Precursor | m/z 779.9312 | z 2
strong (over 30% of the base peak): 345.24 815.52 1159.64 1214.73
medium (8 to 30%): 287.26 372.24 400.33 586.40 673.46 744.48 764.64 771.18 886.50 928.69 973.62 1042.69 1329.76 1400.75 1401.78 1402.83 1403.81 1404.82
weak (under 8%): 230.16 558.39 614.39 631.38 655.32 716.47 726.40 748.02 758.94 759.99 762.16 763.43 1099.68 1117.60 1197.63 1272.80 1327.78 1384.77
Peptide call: (+229.16)-GIWSAALNGDLGR
Reliability: almost certain, 99%
Mods: a TMT 6/10/11-plex tag on the N-terminus; Chemical formula: C66[13C]4H112N19[15N]O20; Mass error: +0.8 ppm; Matched intensity: 82%; Bond coverage: 11 of 12; Taxon: Homo sapiens; Neutral mass: 1557.848 Da
Peak labels:
287.26: b1
345.24: y3
372.24: a2
400.33: b2
558.39: a3
586.40: b3
614.39: y6-NH3
631.38: y6
655.32: b4-H2O
673.46: b4
716.47: a5
744.48: b5 or y7
771.18: parent-H2O^2
815.52: y8
886.50: y9
928.69: b7
973.62: y10
1042.69: b8
1099.68: b9
1159.64: y11
1197.63: b10-NH3
1214.73: b10
1272.80: y12
1327.78: b11
1384.77: b12

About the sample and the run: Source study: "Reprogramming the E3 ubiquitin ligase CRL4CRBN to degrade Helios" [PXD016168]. Species: Homo sapiens. For digestion, trypsin was used. For these measurements the instrument was Orbitrap Fusion Lumos and fragmentation was done by CID. Fragment masses are of low resolution, good to about 0.5 m/z.